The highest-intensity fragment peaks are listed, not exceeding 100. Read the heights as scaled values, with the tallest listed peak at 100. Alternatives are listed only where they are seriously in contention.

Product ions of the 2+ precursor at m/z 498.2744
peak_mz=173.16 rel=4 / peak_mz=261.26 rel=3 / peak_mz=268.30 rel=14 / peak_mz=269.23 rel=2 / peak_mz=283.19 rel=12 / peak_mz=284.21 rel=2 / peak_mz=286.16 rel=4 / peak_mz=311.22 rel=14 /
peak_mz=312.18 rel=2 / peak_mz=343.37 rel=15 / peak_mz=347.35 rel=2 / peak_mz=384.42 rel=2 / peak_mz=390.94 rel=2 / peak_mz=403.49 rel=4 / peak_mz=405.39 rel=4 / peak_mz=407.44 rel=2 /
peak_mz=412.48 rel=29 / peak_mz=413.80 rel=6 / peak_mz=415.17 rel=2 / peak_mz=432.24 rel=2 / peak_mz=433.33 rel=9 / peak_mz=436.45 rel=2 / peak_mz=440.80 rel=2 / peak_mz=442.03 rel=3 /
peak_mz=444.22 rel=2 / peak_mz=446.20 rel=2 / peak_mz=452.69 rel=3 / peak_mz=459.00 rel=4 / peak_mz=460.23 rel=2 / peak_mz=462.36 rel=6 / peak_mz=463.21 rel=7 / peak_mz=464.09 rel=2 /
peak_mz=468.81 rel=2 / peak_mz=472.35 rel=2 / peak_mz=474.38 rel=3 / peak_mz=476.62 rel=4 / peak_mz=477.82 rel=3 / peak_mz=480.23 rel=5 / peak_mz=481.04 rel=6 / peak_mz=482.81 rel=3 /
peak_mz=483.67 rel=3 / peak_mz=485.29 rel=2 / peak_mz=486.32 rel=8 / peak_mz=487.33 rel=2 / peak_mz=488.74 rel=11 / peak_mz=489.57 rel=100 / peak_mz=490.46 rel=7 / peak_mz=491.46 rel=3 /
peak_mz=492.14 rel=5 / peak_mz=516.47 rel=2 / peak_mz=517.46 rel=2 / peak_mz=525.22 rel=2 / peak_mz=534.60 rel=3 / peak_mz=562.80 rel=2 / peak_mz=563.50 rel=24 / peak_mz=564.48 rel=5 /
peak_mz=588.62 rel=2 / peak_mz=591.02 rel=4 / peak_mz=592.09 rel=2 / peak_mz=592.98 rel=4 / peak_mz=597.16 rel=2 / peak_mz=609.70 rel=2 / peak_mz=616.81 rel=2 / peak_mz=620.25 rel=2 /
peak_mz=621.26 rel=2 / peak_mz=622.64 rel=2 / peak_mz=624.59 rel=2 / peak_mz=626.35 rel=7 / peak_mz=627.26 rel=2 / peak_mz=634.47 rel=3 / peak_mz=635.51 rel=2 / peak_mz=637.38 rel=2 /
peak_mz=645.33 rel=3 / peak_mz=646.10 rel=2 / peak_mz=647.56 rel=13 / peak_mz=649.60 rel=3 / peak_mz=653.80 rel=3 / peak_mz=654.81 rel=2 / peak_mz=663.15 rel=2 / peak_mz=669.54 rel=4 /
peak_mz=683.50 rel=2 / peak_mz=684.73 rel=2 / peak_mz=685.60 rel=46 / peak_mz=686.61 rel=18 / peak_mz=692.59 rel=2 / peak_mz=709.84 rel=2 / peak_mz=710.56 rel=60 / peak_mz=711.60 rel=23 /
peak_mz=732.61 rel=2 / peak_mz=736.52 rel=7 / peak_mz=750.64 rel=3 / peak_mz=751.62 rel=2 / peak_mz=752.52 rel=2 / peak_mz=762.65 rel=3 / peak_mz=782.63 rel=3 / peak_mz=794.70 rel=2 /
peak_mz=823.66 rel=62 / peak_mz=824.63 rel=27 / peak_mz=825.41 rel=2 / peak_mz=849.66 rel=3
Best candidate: ATLFTDLSK - high
Modifications: none
Calculated mass: 994.5335 Da
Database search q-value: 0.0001
Observed mass: 994.534 Da
Order taken from the database: A1-T2
Peak identities:
mz,ion
173.16,b2
268.30,b3-H2O
347.35,y3
412.48,y7^2+
433.33,b4
462.36,y4
489.57,prec-H2O^2+
563.50,y5
564.48,y5 iso1
710.56,y6
711.60,y6 iso1
762.65,b7
823.66,y7
824.63,y7 iso1
849.66,b8

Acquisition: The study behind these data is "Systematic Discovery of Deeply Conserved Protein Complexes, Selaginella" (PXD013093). Sample organism: Selaginella moellendorffii. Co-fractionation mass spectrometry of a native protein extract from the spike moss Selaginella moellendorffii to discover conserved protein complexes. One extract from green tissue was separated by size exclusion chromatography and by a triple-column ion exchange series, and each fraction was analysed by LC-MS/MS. Protein cleavage by trypsin. Data were collected on Orbitrap Fusion Lumos. Fragments were measured at unit resolution, so match them within 0.5 m/z.